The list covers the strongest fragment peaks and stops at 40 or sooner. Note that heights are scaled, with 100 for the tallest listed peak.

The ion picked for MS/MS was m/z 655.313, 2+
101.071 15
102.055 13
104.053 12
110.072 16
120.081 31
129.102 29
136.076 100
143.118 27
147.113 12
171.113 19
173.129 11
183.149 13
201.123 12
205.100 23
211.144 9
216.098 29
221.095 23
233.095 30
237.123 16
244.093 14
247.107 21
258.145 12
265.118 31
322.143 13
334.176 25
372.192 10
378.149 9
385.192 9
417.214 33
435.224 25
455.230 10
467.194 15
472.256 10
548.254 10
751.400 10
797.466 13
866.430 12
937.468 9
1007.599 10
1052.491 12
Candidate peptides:
  SGLDADYAGAIEK (prob. 85%)
Chemical formula: C56H88N14O22
Calculated mass: 1308.6198 Da
Intensity explained: 28%
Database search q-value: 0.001
Source protein: Aspartate-semialdehyde dehydrogenase (HOM2, P13663)
Protein positions: 83-95
Species: Saccharomyces cerevisiae
Precursor neutral mass: 1308.611 Da
Order taken from the database: S1-L3, Y7-E12
Annotated peaks: imm. Y (136.076) | y(1)-H2O (129.102) | imm. E (102.055) | y(8) (866.430) | b(3) (258.145) | y(1) (147.113) | y(10) (1052.491) | y(7) (751.400) | y(9) (937.468)

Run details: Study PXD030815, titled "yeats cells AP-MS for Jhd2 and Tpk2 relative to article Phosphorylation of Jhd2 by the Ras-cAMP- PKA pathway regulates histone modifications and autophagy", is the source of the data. The biological source of the sample is Saccharomyces cerevisiae. Recorded for this sample: material: affinity-purified protein complexes from cell lysate; medium: YPD rich medium; time: grown to OD600 1.0; extract: anti-FLAG or IgG bead affinity purification, on-bead trypsin digest. Proteins were digested with trypsin. Instrument used: Q Exactive HF. Fragmentation used: HCD.